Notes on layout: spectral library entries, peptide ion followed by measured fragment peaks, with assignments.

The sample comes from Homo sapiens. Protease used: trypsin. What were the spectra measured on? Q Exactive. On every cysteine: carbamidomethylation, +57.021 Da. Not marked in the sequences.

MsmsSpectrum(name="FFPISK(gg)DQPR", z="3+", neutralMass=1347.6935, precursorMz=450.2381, ms2=[(103.05, 3), (110.07, 2), (120.08, 100, "imm F"), (129.10, 2), (136.08, 3), (159.09, 2), (175.12, 3, "y1"), (183.15, 34, "int PI-CO"), (185.11, 20), (208.95, 2), (210.95, 3), (211.14, 3, "int PI"), (267.15, 25, "a2"), (272.17, 3, "y2"), (343.21, 4), (400.23, 8, "y3"), (470.76, 3), (515.26, 7, "y4"), (527.79, 4, "y8²⁺"), (586.34, 3), (787.40, 3), (844.43, 29, "y6"), (957.52, 5, "y7")])
Certainty: firm, 99%